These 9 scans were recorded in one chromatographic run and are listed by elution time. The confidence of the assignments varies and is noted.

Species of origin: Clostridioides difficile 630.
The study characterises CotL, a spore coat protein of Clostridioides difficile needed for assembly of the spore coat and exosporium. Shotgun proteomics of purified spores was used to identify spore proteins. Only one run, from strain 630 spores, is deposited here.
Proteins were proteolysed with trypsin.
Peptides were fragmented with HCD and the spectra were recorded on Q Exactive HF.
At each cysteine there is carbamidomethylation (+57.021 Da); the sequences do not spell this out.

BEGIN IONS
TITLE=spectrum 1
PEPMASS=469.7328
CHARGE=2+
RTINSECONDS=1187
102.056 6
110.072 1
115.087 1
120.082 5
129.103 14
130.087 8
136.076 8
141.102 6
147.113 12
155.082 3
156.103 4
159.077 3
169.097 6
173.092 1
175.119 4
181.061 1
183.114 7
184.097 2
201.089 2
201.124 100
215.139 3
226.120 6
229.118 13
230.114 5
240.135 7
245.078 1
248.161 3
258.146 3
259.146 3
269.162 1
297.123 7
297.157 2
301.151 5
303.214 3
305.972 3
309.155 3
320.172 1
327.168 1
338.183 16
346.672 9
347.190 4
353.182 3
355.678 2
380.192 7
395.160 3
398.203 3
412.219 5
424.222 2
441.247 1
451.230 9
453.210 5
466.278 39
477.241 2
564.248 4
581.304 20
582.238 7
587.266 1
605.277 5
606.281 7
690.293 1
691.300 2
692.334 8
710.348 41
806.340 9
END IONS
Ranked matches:
1. DLEDYRK, 98%
Interpreted peaks: [(147.113, "y1"), (303.214, "y2"), (466.278, "y3"), (581.304, "y4"), (710.348, "y5"), (355.678, "y5²⁺"), (412.219, "y6²⁺"), (229.118, "b2"), (129.103, "y1-H2O"), (130.087, "y1-NH3"), (692.334, "y5-H2O"), (346.672, "y5-H2O²⁺"), (201.124, "a2"), (245.078, "internal-ED"), (320.172, "internal-YR"), (102.056, "immonium E"), (136.076, "immonium Y")]

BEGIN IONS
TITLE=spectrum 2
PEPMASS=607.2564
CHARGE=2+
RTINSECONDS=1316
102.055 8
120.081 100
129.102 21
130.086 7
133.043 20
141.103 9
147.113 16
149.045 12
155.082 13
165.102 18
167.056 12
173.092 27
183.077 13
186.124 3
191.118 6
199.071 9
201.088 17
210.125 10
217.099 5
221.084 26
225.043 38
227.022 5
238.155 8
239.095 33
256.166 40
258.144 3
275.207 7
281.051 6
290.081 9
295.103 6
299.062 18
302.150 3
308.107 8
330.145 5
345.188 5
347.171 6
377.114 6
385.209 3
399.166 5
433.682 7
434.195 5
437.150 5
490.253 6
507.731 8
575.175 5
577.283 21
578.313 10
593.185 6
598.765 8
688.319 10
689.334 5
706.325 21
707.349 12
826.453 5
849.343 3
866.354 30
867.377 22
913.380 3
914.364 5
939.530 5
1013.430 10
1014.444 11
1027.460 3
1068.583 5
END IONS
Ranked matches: no confident match

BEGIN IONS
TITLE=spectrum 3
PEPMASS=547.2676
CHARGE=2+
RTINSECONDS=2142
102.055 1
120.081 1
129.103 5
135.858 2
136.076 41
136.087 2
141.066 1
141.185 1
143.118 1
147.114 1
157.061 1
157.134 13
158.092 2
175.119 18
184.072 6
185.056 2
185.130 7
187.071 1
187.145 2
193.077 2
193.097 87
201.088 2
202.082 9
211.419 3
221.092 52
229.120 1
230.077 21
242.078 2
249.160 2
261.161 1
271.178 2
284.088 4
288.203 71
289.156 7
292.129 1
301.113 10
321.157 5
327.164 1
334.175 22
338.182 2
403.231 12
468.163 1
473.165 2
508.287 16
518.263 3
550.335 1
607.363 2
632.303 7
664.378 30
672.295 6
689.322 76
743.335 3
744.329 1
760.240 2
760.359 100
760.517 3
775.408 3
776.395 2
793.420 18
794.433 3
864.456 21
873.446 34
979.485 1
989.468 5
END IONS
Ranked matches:
1. GYLAGNDDIR, 99%
Interpreted peaks: [(175.119, "y1"), (288.203, "y2"), (403.231, "y3"), (518.263, "y4"), (632.303, "y5"), (689.322, "y6"), (760.359, "y7"), (873.446, "y8"), (221.092, "b2"), (334.175, "b3"), (158.092, "y1-NH3"), (271.178, "y2-NH3"), (672.295, "y6-NH3"), (743.335, "y7-NH3"), (193.097, "a2"), (157.134, "internal-LA-CO"), (185.130, "internal-LA"), (202.082, "internal-ND-CO"), (229.120, "internal-DI"), (230.077, "internal-ND"), (136.076, "immonium Y")]

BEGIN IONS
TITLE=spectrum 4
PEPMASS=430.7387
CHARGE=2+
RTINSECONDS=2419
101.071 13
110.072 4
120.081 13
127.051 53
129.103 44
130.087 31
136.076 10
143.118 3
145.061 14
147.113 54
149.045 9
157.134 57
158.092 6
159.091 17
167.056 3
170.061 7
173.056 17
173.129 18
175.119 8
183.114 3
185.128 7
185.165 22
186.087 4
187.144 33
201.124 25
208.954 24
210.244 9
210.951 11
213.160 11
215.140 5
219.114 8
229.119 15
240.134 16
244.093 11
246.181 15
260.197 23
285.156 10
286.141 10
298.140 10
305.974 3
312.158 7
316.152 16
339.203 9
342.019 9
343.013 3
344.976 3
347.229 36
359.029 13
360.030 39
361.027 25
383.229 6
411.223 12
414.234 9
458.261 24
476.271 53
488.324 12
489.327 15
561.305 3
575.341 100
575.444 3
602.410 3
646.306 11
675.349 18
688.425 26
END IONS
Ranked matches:
1. GDIVESLK, 95%
Interpreted peaks: [(147.113, "y1"), (260.197, "y2"), (347.229, "y3"), (476.271, "y4"), (575.341, "y5"), (688.425, "y6"), (173.056, "b2"), (286.141, "b3"), (129.103, "y1-H2O"), (130.087, "y1-NH3"), (458.261, "y4-H2O"), (145.061, "a2"), (298.140, "internal-VES-H2O"), (316.152, "internal-VES")]

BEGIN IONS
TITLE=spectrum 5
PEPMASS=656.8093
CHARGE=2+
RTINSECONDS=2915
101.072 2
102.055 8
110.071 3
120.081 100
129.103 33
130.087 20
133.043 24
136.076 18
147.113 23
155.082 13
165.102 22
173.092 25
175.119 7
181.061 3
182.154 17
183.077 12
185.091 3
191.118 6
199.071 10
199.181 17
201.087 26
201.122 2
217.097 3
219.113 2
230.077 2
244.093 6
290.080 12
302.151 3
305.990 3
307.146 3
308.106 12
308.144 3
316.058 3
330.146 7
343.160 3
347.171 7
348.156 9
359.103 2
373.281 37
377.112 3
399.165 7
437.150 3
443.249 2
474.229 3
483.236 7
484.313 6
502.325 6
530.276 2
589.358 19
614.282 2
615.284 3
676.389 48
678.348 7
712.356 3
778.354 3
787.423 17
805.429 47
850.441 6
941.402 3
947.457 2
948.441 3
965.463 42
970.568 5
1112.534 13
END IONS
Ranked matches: no confident match

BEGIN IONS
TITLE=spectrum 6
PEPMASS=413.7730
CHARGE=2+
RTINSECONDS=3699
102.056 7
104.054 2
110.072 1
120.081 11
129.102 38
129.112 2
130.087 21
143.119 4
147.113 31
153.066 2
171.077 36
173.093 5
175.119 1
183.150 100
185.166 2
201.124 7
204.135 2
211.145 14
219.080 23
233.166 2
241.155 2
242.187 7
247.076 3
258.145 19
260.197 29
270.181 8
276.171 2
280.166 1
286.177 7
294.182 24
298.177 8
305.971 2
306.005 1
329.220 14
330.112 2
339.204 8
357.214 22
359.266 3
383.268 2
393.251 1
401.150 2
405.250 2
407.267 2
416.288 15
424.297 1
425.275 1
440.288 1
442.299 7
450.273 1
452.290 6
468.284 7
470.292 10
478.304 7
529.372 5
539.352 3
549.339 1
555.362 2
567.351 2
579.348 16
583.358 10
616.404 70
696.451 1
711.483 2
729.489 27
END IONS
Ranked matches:
1. ELPKVIK, 45%
Interpreted peaks: [(147.113, "y1"), (260.197, "y2"), (359.266, "y3"), (468.284, "b4"), (567.351, "b5"), (129.102, "y1-H2O"), (130.087, "y1-NH3"), (242.187, "y2-H2O"), (450.273, "b4-H2O"), (549.339, "b5-H2O"), (102.056, "a1"), (440.288, "a4"), (539.352, "a5")]

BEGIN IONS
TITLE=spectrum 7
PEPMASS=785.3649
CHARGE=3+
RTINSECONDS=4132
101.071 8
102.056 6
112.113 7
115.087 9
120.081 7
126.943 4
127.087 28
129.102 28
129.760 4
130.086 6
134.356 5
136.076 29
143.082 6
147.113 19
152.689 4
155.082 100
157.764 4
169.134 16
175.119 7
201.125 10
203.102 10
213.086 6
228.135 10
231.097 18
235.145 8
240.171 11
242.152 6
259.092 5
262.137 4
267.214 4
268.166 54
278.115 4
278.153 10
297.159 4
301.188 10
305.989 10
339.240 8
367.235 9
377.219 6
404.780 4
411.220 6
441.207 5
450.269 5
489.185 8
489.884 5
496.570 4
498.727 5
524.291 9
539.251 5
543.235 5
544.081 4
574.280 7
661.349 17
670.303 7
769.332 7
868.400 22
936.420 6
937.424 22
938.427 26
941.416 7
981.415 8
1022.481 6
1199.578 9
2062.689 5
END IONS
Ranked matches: unknown

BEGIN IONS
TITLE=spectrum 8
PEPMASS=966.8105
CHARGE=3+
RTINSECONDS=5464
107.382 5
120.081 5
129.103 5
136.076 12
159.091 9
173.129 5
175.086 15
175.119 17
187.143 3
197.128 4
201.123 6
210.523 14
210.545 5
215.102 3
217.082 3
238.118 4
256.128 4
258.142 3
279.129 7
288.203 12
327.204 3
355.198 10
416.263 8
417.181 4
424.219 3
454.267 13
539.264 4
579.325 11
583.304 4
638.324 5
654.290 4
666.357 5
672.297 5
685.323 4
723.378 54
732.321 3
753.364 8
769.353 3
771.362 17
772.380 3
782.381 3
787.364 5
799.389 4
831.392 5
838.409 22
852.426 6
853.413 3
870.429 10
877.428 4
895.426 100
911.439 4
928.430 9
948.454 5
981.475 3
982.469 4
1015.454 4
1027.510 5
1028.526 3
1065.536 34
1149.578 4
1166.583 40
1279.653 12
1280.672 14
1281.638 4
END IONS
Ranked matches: unidentified

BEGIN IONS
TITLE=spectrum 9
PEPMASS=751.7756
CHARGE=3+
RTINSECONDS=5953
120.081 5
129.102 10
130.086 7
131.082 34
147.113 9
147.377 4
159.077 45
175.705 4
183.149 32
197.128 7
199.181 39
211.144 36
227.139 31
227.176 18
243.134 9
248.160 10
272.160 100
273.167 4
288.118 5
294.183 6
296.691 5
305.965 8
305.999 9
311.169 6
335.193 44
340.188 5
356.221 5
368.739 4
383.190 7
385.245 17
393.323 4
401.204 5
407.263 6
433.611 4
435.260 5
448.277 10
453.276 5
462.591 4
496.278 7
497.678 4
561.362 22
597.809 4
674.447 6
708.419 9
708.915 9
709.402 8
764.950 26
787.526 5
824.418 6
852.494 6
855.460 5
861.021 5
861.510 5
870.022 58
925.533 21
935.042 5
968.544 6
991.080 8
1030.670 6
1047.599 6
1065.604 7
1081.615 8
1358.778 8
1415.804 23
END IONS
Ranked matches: not identified